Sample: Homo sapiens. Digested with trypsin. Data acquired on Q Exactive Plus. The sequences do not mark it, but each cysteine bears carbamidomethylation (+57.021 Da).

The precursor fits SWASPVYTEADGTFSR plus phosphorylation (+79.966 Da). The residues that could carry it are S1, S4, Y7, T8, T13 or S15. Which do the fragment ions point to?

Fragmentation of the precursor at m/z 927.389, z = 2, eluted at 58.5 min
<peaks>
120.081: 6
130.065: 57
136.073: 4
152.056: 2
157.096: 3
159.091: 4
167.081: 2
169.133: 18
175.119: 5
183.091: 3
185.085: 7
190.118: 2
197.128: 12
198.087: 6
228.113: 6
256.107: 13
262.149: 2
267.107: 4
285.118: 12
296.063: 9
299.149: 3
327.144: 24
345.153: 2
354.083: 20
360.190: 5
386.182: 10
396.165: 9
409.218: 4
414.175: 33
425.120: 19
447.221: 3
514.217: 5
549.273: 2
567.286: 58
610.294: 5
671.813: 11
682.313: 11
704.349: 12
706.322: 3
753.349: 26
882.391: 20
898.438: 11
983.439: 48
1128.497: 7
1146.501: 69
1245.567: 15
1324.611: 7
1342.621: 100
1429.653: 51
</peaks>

Checked against b(2) at 354.083, b(3) at 425.120 and y(13) at 1429.653: S1 fits, no fit for S4. y(10) at 1146.501, y(12) at 1342.621 and y(13) at 1429.653: consistent with S1, not with Y7. Agreement with y(10) at 1146.501, y(12) at 1342.621 and y(13) at 1429.653 is found for S1 but not for T8. Answer: S1 (S[+79.9663]WASPVYTEADGTFSR).

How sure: 0.99
Annotated peaks: y(1) = 175.12, y(2) = 262.15, y(3) = 409.22, y(5) = 567.29, y(6) = 682.31, y(7) = 753.35, y(8) = 882.39, y(9) = 983.44, y(10) = 1146.50, y(11) = 1245.57, y(12) = 1342.62, y(12)(2+) = 671.81, y(13) = 1429.65, b(2) = 354.08, b(3) = 425.12, y(5)-H2O = 549.27, y(10)-H2O = 1128.50, y(12)-H2O = 1324.61, y(13)-H2O(2+) = 706.32, b(2)-H3PO4 = 256.11, b(3)-H3PO4 = 327.14, b(4)-H3PO4 = 414.18, b(6)-H3PO4 = 610.29, internal PV-CO = 169.13, internal PV = 197.13, internal WAS = 345.15, internal PVY = 360.19, internal SPVY = 447.22, Imm-F = 120.08, Imm-W = 159.09